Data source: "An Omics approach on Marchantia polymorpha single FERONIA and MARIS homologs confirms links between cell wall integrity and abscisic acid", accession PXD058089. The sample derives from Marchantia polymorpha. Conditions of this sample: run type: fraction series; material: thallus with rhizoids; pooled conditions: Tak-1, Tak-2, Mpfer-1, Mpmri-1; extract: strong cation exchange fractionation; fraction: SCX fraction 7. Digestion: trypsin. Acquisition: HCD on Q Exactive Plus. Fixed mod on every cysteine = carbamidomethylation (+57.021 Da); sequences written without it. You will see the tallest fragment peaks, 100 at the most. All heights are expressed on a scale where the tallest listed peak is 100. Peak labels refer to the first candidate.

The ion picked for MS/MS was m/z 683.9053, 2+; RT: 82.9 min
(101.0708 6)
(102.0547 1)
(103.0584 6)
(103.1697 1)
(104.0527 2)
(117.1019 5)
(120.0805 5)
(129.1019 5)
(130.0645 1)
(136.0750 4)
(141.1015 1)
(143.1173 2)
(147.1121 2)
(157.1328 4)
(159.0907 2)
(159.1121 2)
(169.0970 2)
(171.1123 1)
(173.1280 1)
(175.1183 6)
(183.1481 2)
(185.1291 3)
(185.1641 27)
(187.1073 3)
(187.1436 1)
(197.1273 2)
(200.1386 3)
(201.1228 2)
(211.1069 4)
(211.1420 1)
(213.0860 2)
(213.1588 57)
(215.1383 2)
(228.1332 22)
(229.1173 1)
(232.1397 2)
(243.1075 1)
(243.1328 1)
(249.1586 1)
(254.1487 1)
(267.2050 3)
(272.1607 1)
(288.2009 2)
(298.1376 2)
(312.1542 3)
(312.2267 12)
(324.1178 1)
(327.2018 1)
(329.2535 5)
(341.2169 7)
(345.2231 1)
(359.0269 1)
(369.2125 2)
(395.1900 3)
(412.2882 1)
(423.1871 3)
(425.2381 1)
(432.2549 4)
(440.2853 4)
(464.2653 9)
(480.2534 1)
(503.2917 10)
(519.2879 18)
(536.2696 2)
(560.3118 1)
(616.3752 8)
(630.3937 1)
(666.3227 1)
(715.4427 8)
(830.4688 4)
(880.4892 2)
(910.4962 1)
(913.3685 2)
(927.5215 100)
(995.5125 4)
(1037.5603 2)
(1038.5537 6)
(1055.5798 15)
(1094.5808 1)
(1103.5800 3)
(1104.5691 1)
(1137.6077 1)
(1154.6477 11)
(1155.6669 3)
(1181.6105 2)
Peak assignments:
y1 +R 175.1183
y2 +G 232.1397
y3 +L 345.2231
y4 +S 432.2549
y5 +A 503.2917
y6 +I 616.3752
y7 +V 715.4427
y8 +D 830.4688
y9 +P 927.5215
y9^2 464.2653
y10 +Q 1055.5798
y11 +V 1154.6477
b2 +VL 213.1588
b3 +V 312.2267
b4 +Q 440.2853
y9-NH3 910.4962
y10-H2O 1037.5603
y10-NH3 1038.5537
y10-H2O^2 519.2879
a2 185.1641
a4 412.2882
internal-LG-CO 143.1173
internal-IA-CO 157.1328
internal-LG 171.1123
internal-SL-CO 173.1280
internal-IA 185.1291
internal-VQ-CO 200.1386
internal-SL 201.1228
internal-PD 213.0860
internal-VQ 228.1332
internal-IAS-H2O 254.1487
internal-IAS 272.1607
internal-PDV 312.1542
internal-LVQ 341.2169
internal-PDVI 425.2381
immonium Q 101.0708
Top candidate: VLVQPDVIASLGR
Confidence: 99%
Also possible: none found
Modifications: none; Calculated mass: 1365.7980 Da; Intensity explained: 77%; Bonds covered: 11 of 12; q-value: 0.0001; Order not fixed by the main ion series: V1-L2